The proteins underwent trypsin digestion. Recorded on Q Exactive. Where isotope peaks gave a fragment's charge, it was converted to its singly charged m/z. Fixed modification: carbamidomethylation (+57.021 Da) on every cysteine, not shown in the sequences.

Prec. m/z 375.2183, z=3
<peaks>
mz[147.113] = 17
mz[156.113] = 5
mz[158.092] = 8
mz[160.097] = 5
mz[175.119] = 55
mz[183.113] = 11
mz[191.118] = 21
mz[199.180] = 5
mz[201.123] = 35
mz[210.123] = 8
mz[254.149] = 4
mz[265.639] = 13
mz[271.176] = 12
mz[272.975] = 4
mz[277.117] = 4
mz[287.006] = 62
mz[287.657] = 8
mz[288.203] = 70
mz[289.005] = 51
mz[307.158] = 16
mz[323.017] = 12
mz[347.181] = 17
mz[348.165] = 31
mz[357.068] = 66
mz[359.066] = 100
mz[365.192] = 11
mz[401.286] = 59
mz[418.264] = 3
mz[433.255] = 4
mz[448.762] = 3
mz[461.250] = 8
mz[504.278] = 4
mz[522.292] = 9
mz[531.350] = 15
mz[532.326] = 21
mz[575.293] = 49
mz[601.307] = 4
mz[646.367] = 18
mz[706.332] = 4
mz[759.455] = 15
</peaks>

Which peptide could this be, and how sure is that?
QVHLNMLIR - high, 99%

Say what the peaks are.
288.203 = y2+, 401.286 = y3+, 175.119 = y1+, 575.293 = b5-NH3+, 348.165 = b3-NH3+, 532.326 = y4+, 646.367 = y5+, 347.181 = b3-H2O+, 759.455 = y6+, 271.176 = y2-NH3+, 365.192 = b3+, 210.123 = b2-H2O+, 287.657 = b5-H2O++, 461.250 = b4-NH3+, 158.092 = y1-NH3+, 706.332 = b6-NH3+, 448.762 = y7++

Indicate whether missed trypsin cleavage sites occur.
No site was missed.

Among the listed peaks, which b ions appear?
b3.

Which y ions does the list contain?
y1, y2, y3, y4, y5, y6 and y7.

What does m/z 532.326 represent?
The peak at m/z 532.326 comes from y4+, that is, the last 4 residues (MLIR), charge 1+.